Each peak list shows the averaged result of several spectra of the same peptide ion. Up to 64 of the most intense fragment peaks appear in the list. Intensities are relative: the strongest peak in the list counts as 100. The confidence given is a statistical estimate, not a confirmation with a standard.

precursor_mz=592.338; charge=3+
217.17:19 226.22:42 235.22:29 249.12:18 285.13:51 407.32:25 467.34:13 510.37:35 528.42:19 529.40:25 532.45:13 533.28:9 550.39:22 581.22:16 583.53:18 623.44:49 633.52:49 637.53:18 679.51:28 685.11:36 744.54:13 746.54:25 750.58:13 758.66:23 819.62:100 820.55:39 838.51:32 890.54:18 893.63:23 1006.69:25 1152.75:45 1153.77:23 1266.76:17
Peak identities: 407.32 -> y3 +FLK, 633.52 -> y5 +LL, 819.62 -> y7 +GE, 528.42 -> y9^2 +VH, 1152.75 -> y10 +P, 226.22 -> b2 +PQ, 510.37 -> b4 +HF, 623.44 -> b5 +L, 685.11 -> b12^2, 758.66 -> b13^2 +F, 744.54 -> y6-18, 820.55 -> y7 iso1, 1153.77 -> y10 iso1
Rank 1: PQHFLPVHGELLFLK
Posterior probability: 99%
Mods: none; Chemical formula: C87H131N21O19; Calculated mass: 1773.9930 Da; Order not shown by the fragments: P1-Q2, H3-F4, V7-H8, G9-E10, L14-K15

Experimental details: Sample species: Zea mays. Precursors were fragmented using HCD. MS2 resolution: low (0.5 m/z tolerance).